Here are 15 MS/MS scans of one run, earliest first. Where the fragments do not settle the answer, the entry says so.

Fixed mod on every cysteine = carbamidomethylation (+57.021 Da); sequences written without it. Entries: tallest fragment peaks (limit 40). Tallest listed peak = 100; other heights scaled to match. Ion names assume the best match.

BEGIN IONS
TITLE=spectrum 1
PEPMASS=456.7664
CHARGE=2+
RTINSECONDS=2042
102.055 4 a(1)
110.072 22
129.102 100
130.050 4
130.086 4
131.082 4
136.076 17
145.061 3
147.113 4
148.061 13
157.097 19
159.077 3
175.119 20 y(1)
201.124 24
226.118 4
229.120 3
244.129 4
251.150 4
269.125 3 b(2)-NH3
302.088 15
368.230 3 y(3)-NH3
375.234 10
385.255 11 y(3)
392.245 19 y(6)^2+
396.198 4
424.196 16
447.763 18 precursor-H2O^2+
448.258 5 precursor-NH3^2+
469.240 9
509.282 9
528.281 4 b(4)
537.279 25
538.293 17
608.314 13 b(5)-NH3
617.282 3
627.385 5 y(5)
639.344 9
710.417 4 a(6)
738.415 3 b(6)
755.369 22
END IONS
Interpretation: EREIPLR
Match confidence: 0.55

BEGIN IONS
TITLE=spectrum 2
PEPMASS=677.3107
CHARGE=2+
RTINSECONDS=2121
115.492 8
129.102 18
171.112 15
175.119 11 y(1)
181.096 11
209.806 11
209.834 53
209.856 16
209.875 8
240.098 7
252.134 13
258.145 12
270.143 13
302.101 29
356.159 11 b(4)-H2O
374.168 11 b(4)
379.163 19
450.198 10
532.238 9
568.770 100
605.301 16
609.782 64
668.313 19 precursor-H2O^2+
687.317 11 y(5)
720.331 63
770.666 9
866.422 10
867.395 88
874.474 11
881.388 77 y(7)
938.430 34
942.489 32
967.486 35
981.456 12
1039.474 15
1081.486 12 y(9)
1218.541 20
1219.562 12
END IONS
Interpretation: SANTVGHYDAYR
Match confidence: 0.70

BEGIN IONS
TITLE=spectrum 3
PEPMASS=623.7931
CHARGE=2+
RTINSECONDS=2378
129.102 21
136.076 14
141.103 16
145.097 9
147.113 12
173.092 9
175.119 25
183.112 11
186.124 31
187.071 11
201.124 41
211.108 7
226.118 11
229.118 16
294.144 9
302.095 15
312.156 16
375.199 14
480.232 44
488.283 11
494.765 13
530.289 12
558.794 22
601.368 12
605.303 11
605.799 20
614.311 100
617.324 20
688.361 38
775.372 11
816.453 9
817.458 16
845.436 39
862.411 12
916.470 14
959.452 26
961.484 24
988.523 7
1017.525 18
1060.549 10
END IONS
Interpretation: unidentified

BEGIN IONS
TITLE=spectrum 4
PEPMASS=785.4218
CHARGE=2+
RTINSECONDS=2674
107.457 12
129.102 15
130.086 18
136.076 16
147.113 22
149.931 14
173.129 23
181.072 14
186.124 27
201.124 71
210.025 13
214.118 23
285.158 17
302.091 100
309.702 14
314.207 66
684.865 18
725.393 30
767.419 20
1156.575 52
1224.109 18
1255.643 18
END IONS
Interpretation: none found

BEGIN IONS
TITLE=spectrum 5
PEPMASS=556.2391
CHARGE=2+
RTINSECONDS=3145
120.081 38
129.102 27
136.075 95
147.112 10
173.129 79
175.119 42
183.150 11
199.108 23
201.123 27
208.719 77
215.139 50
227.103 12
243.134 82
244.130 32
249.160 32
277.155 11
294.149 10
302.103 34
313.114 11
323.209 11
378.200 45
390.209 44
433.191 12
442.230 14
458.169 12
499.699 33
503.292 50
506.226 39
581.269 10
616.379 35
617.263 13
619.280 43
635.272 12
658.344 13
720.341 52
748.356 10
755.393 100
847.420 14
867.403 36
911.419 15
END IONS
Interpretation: not identified

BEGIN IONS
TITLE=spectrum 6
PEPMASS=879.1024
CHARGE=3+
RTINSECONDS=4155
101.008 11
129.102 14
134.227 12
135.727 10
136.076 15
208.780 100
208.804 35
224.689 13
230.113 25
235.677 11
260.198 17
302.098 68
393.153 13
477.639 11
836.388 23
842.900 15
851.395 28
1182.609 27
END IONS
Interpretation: no peptide assigned

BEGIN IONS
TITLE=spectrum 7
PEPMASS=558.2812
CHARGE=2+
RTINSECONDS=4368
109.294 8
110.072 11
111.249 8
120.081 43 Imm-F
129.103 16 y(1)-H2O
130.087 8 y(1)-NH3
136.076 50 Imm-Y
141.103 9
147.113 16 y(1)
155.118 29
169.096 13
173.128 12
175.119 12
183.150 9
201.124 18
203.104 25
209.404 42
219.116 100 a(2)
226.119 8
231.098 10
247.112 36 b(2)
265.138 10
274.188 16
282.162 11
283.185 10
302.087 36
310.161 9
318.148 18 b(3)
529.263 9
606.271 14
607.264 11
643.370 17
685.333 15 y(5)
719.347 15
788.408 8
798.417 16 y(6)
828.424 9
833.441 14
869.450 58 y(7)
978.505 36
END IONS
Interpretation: M(ox)VAINNFYK
Match confidence: 0.80

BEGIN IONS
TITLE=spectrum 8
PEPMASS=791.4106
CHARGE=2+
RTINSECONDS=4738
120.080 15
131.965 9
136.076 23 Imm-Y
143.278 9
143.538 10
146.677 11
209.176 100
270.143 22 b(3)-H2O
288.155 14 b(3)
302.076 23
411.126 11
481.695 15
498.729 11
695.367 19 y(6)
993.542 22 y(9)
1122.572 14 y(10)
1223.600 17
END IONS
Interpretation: SSLATEANIANYVTK
Match confidence: 0.90

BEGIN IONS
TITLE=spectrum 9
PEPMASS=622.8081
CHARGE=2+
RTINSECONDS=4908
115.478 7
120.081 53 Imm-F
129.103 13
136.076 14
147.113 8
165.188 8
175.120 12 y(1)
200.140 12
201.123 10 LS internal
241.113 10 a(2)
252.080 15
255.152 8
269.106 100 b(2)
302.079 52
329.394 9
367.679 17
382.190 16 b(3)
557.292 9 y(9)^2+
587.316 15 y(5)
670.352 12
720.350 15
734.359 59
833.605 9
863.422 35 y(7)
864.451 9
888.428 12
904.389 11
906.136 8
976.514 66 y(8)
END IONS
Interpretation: MHIEFPDLSR
Match confidence: 0.90

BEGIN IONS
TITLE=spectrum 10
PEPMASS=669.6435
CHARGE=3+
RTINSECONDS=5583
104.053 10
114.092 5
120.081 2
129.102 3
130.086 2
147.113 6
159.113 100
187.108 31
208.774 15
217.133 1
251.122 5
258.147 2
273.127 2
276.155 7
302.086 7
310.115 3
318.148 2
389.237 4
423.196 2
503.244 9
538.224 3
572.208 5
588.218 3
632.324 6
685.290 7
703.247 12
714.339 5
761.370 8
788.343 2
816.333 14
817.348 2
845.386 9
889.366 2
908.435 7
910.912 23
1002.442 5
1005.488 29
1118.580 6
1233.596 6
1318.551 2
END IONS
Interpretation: not identified

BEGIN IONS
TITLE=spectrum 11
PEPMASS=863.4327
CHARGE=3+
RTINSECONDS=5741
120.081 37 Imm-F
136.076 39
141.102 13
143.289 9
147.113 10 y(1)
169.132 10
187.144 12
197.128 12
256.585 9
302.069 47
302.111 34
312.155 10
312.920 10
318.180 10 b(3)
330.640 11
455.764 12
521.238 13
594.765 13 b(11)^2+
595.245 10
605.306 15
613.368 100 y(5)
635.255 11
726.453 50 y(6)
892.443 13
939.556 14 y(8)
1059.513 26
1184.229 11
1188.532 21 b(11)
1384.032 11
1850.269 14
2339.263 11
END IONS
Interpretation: LGFIAHM(ox)DTADFNAENVLPQLQK
Match confidence: 0.90

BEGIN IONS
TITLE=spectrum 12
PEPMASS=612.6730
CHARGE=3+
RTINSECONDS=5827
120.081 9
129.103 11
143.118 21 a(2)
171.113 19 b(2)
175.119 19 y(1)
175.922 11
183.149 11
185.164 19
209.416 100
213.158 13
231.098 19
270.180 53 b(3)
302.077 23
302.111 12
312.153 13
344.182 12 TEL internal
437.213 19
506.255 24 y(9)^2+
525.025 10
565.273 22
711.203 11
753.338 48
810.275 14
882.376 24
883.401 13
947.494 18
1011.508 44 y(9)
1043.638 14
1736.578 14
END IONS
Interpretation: LGVLVTELPDGM(ox)IIHGR
Match confidence: 0.80

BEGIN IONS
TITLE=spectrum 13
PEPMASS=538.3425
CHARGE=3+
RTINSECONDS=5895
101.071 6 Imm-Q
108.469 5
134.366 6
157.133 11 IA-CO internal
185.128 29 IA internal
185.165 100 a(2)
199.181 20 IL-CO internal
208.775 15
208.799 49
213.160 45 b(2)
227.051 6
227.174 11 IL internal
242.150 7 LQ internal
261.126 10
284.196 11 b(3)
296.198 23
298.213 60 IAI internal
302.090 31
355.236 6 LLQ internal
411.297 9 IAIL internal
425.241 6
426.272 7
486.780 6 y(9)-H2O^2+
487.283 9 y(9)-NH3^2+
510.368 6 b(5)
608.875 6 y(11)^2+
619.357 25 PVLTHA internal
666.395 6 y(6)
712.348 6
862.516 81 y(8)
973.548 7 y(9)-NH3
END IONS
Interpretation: VIAILLQPVLTHAPK
Match confidence: 0.90

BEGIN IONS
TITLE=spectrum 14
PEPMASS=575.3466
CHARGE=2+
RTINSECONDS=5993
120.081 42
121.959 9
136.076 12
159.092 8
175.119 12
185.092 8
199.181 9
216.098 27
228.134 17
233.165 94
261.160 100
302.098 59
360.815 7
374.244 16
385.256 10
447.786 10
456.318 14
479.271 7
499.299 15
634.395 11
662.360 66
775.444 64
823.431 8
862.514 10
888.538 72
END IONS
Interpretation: no peptide assigned

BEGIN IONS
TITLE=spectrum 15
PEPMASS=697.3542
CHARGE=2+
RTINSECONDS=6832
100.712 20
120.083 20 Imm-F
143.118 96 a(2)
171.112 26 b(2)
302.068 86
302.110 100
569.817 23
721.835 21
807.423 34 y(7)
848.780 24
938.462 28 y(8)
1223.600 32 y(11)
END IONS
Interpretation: AVGDLMGLFDEVK
Match confidence: 0.90

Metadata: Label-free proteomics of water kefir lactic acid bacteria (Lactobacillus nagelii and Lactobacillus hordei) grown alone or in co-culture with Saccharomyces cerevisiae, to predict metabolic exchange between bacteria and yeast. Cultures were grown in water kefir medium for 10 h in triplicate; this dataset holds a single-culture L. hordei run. Recorded for this sample: organism: Liquorilactobacillus hordei; strain: TMW 1.1822; material: whole culture cells; treatment: none (single culture); time: 10 hour; medium: water kefir medium. Peptides were produced with trypsin as the protease. Setup: Q Exactive HF, HCD.